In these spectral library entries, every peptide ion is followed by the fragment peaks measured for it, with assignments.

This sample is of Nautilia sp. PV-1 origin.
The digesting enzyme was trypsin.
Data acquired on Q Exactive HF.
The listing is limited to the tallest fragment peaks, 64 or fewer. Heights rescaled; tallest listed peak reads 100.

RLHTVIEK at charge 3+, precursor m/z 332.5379
[102.055,10] [imm E]; [110.072,35] [imm H]; [120.081,4];
[127.050,15]; [129.102,78] [y1-H2O]; [130.086,53] [y1-NH3];
[136.075,7]; [145.061,4]; [147.113,100] [y1];
[159.092,16]; [159.113,15]; [170.060,10];
[173.128,19] [internal TV-CO]; [175.119,4]; [176.989,3];
[182.134,4]; [185.092,4]; [185.164,8] [internal VI-CO];
[190.132,38]; [201.123,11] [internal TV]; [204.129,24] [b3++];
[213.159,4] [internal VI]; [215.139,10] [internal IE-CO]; [216.349,9];
[216.363,8]; [231.650,17]; [232.640,4];
[233.095,4]; [240.134,11]; [240.655,7];
[242.197,13] [a2]; [243.134,8] [internal IE]; [245.648,18] [b4-H2O++];
[254.653,24] [b4++]; [258.144,32] [y2-H2O]; [260.197,14];
[268.176,10]; [270.192,31] [b2]; [276.155,21] [y2];
[281.184,83]; [288.170,23]; [290.189,14];
[295.152,6]; [295.182,37] [y5++]; [298.155,9];
[304.187,10] [b5++]; [308.899,4]; [316.165,22];
[326.534,25] [precursor-H2O+++]; [337.726,11]; [379.256,11] [a3];
[389.239,32] [y3]; [391.236,10]; [407.250,38] [b3];
[464.273,11]; [488.306,3] [y4]; [490.287,13] [b4-H2O];
[492.284,12]; [507.274,4]; [508.299,16] [b4];
[550.279,4]; [579.371,8] [a5]; [589.355,21] [y5];
[607.366,23] [b5]
Reliability: very strong

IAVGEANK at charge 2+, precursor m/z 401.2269
[102.055,1] [imm E]; [129.097,2]; [129.102,28] [y1-H2O];
[130.086,5] [y1-NH3]; [141.065,3]; [143.118,10] [internal AV-CO];
[147.113,8] [y1]; [157.097,6] [internal VG]; [157.133,85] [a2];
[159.076,1] [internal GE-CO]; [169.097,1]; [171.113,5] [internal AV];
[185.128,83] [b2]; [186.087,3] [internal AN]; [187.071,14] [internal GE];
[201.086,3] [internal EA]; [209.092,6]; [214.118,1];
[216.624,5]; [216.637,2]; [226.118,12];
[228.134,3] [internal AVG]; [239.175,1]; [243.145,5] [y2-H2O];
[244.129,10] [y2-NH3]; [258.108,18] [internal GEA]; [258.144,1];
[261.155,37] [y2]; [286.139,9] [internal VGE]; [297.119,1];
[297.155,7]; [309.165,1] [y6++]; [311.171,1];
[315.166,7] [y3-NH3]; [329.145,2]; [329.181,3];
[332.170,1]; [332.192,36] [y3]; [339.165,1];
[357.176,10] [internal AVGE]; [372.151,7] [internal GEAN]; [373.134,7];
[408.187,1]; [426.199,4]; [428.213,3];
[436.183,1]; [443.224,4] [y4-H2O]; [454.193,3];
[461.234,10] [y4]; [471.218,6]; [472.199,2];
[483.219,5]; [489.230,2]; [500.245,2] [y5-H2O];
[501.230,4] [y5-NH3]; [518.256,86] [y5]; [542.257,1];
[582.286,1]; [599.314,2] [y6-H2O]; [600.301,4] [y6-NH3];
[617.324,100] [y6]; [653.325,1]; [671.338,3] [y7-NH3];
[688.361,89] [y7]
Reliability: very strong

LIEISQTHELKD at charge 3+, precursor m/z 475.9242
[102.055,6] [imm E]; [110.071,7] [imm H]; [120.081,18];
[129.066,4]; [129.102,60]; [130.086,7];
[136.076,16]; [143.118,8]; [147.113,23];
[158.093,4]; [175.119,16]; [187.144,5];
[189.087,4]; [197.128,19]; [199.180,100] [a2];
[199.190,6]; [201.123,8]; [214.837,51];
[215.139,72]; [217.082,19]; [227.175,18] [b2];
[229.119,21]; [239.114,5]; [243.133,26];
[246.181,5]; [247.185,5]; [260.197,6];
[262.139,20] [y2]; [267.110,4]; [303.327,7];
[311.195,5]; [312.156,4]; [329.184,4];
[368.156,6] [internal THE]; [375.222,6] [y3]; [380.193,4] [internal HEL];
[457.809,5]; [479.233,7] [y8++]; [481.240,7] [internal THEL];
[493.841,13]; [583.246,20]; [591.293,14] [y10-H2O++];
[600.297,6] [y10++]; [621.382,22]; [641.324,13] [y5];
[696.328,24]; [742.367,7] [y6]; [807.360,7];
[824.425,7]; [957.463,32] [y8]
Reliability: very strong

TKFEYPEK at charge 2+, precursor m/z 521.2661
[105.829,3]; [111.502,3]; [129.102,100] [y1-H2O];
[130.086,15] [y1-NH3]; [136.075,6] [imm Y]; [147.113,14] [y1];
[149.045,10]; [167.055,12]; [175.119,6];
[213.123,7] [b2-NH3]; [215.631,27]; [215.644,6];
[223.062,4]; [227.102,13]; [230.149,4] [b2];
[262.118,13]; [277.118,4]; [281.051,4];
[299.061,43]; [300.061,19]; [301.058,41];
[302.057,4]; [346.974,13]; [361.025,4];
[373.207,44] [y3]; [390.166,4] [internal EYP]; [417.033,11];
[536.271,22] [y4]; [812.380,38] [y6]
Reliability: strong